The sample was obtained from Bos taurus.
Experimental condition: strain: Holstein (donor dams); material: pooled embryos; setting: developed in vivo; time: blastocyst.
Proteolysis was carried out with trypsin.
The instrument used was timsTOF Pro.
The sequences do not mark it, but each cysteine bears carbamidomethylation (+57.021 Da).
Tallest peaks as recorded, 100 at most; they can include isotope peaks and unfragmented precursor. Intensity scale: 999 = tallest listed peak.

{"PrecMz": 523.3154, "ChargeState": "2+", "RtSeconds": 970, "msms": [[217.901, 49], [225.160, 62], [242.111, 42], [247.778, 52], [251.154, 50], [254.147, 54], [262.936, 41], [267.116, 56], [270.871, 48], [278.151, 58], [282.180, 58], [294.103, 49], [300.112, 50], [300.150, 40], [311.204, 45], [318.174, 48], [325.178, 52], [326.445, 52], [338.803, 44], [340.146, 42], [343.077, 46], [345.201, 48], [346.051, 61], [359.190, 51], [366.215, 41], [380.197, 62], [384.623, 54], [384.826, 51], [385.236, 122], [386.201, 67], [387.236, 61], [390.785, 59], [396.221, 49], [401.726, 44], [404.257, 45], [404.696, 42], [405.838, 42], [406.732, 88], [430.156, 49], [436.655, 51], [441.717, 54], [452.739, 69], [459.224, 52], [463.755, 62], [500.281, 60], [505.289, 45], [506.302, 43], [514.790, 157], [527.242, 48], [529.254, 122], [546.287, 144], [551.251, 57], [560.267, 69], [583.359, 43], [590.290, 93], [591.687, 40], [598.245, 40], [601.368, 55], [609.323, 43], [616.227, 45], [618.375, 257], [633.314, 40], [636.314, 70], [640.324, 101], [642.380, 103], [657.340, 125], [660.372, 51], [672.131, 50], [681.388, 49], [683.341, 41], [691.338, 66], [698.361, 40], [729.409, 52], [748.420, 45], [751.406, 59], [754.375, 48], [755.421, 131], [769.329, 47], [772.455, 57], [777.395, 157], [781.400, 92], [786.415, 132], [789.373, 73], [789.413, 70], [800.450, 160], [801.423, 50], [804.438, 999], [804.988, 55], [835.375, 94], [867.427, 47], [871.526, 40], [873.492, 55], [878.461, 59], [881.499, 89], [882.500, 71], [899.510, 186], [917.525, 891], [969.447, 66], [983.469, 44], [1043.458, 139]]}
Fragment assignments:
y4	404.257
y5	505.289
y6	618.375
y8	804.438
y9	917.525
b6	642.380
b8	800.450
b9	899.510
y7-H2O	729.409
y8-H2O	786.415
b2-NH3	225.160
b3-NH3	282.180
b7-H2O	681.388
b9-H2O	881.499
a8	772.455
p-NH3 2+	514.790
internal LGE	300.150
internal TGTV	359.190
b9-H2O isotope	882.500
Putative IDs:
1. KLGEITGTVK (99%)
Mods: none | Chemical formula: C46H84N12O15 | Mass error: -1.6 ppm | Explained intensity: 41% | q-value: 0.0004 | Precursor neutral mass: 1044.616 Da